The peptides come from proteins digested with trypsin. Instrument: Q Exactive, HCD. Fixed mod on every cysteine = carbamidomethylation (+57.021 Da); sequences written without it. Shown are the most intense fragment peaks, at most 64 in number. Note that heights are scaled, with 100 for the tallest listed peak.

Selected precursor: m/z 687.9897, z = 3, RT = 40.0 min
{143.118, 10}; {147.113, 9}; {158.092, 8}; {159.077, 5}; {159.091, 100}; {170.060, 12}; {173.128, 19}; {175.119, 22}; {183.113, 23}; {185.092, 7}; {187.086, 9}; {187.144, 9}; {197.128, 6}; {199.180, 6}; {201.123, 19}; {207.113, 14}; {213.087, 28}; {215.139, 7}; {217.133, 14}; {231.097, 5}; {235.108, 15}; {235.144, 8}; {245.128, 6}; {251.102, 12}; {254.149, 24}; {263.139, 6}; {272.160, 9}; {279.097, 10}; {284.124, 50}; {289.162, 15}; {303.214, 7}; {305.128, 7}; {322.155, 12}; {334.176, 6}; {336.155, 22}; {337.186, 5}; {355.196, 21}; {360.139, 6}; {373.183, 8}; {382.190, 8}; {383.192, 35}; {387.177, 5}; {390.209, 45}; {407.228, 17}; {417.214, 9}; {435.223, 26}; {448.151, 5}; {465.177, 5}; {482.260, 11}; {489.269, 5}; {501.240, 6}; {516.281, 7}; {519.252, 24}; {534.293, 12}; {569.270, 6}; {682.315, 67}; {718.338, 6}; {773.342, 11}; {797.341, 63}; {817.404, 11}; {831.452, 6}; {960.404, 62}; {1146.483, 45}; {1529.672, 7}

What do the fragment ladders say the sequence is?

The precursor ion (m/z 687.9897, charge 3+) has a neutral mass of 2060.947 Da.

We read the y series from the C-terminus, starting from water plus a proton (19.018):
y1 175.119: +156.101 = R
y ion 289.162: +114.043 = possibly N, or G + G
y ion 390.209: +101.047 = T
y ion 519.252: +129.043 = E
y ion 682.315: +163.063 = Y
y ion 797.341: +115.026 = D
y ion 960.404: +163.063 = Y
y ion 1146.483: +186.079 = W
From the last y ion to the whole peptide (MH+): 915.47 = an open gap

b ions read from the N-terminal end; the starting point is a proton (1.007):
b2 201.123: +200.116 = a gap that may be L/I + S, or T + V (this step gives no order)
b3 272.160: +71.037 = A
b4 435.223: +163.063 = Y
b5 534.293: +99.070 = V
b ion 817.404: +283.111 = an open gap

Given the precursor mass, the b ion at 817.404 and the y ion at 1146.483 break bonds that are 99.07 apart: V

So far the sequence reads <200.116>AYV<283.111>VWYDYET<114.043>R, with masses in place of the unread parts.

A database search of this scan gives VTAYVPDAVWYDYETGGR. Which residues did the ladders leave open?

200.116: VT, 200.116 by calculation
283.111: PDA, 283.117 by calculation
114.043: GG, 114.043 by calculation
Its calculated mass is 2060.948 Da, and the precursor gives 2060.947.

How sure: 99%
Fragment annotation: y1-NH3 at 158.092, internal TG at 159.077, imm W at 159.091, a2 at 173.128, y1 at 175.119, b2-H2O at 183.113, internal PD-CO at 185.092, internal VP at 197.128, b2 at 201.123, internal AY-CO at 207.113, internal PD at 213.087, internal ET at 231.097, internal AY at 235.108, internal YV-CO at 235.144, internal YD-CO at 251.102, b3-H2O at 254.149, internal YV at 263.139, b3 at 272.160, internal YD at 279.097, internal PDA at 284.124, y3 at 289.162, internal AYV at 334.176, internal TAY at 336.155, y4-NH3 at 373.183, internal VPDA at 383.192, y4 at 390.209, a4 at 407.228, b4-H2O at 417.214, b4 at 435.223, internal WYD at 465.177, y5-H2O at 501.240, b5-H2O at 516.281, y5 at 519.252, b5 at 534.293, internal PDAVW at 569.270, y6 at 682.315, y7 at 797.341, b8 at 817.404, y8 at 960.404, y9 at 1146.483